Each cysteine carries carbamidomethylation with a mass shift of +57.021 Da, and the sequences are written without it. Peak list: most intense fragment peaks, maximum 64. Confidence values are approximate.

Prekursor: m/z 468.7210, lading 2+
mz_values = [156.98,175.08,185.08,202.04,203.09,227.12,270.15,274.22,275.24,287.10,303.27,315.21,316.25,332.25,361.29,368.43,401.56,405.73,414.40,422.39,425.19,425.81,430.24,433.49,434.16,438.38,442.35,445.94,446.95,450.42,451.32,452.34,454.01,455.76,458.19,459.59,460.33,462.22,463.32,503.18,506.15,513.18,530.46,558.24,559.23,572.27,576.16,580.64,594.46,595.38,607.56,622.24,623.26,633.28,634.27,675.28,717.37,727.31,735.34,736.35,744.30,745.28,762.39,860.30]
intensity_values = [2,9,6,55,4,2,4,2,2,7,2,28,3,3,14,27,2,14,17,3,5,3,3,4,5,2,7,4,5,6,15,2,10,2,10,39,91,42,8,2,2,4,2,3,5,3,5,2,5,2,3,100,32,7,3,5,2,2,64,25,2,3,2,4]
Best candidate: SNICTWR
Probability correct: 0.99
Elemental formula: C39H61N13O12S
Calculated monoisotopic mass: 935.4283 Da
Observed mass: 935.427 Da
Fragment annotation:
175.08,y_1
361.29,y_2
462.22,y_3
622.24,y_4
735.34,y_5
368.43,y_5^2+
425.19,y_6^2+
202.04,b_2
315.21,b_3
576.16,b_5
762.39,b_6
717.37,y_5-18
185.08,b_2-17
458.19,b_4-17
558.24,b_5-18
559.23,b_5-17
744.30,b_6-18
745.28,b_6-17
287.10,a_3
459.59,prec-18^2+
463.32,y_3 M+1
623.26,y_4 M+1
736.35,y_5 M+1

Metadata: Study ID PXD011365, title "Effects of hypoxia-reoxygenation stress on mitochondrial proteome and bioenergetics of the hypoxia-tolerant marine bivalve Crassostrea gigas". Sample from Magallana gigas. Sample details: material: gill mitochondria; extract: phosphoprotein-enriched mitochondrial proteins. For digestion, trypsin was used. Fragments were measured at unit resolution, so match them within 0.5 m/z.